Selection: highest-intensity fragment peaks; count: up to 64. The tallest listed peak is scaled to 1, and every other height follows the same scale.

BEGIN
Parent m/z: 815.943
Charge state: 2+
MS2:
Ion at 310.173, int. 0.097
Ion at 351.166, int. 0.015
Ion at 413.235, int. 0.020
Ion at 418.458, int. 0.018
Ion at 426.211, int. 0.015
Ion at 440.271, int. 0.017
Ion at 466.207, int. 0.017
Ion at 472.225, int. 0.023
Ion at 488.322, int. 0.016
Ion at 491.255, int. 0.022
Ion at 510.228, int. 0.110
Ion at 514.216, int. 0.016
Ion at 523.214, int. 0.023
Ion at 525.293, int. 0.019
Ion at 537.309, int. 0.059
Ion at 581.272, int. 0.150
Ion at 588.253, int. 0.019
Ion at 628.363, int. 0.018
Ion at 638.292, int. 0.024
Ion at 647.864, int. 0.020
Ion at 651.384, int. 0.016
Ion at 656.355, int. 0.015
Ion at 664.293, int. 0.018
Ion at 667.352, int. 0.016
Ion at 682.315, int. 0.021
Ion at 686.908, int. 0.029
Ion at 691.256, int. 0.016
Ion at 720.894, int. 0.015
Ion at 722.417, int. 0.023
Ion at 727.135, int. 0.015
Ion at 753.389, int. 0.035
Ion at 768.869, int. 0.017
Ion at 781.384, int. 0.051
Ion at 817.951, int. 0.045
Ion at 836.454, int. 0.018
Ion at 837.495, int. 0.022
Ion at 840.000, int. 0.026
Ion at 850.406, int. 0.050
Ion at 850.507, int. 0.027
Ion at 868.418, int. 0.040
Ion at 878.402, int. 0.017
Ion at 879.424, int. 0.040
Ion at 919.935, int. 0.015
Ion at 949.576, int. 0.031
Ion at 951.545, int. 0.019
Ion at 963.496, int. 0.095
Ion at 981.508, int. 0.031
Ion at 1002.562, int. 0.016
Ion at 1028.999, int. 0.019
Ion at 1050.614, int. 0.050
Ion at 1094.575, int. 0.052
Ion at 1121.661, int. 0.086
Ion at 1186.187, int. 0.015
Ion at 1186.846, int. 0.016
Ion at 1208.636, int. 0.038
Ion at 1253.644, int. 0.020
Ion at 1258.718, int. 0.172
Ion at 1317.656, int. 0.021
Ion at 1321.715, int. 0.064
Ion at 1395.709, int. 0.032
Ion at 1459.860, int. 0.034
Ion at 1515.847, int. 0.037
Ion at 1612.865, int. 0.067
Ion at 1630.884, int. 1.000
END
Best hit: DGSLHATVSIINIYK [0.99]
Chemical formula: C73H119N19O23 | Bond coverage: 11 of 14 | Source protein: Procollagen C-endopeptidase enhancer 2 (PCOLCE2, Q9UKZ9) | Neutral mass: 1629.871 Da | Order taken from the database: G2-L4, Y14-K15
Peak labels:
* 310.17 = y2
* 537.31 = y4
* 850.51 = y7
* 949.58 = y8
* 1050.61 = y9
* 1121.66 = y10
* 1258.72 = y11
* 1515.85 = y14
* 510.23 = b5
* 581.27 = b6
* 682.32 = b7
* 781.38 = b8
* 868.42 = b9
* 981.51 = b10
* 491.26 = b10(2+)
* 1094.58 = b11
* 1208.64 = b12
* 1321.72 = b13
* 664.29 = b7-H2O
* 850.41 = b9-H2O
* 963.50 = b10-H2O
* 753.39 = a8
* 1630.88 = precursor

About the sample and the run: Sample source (organism): Homo sapiens. For digestion, trypsin was used. The instrument in this experiment was timsTOF Pro. Processing: isotope clusters collapsed and converted to charge 1; other peaks left as measured.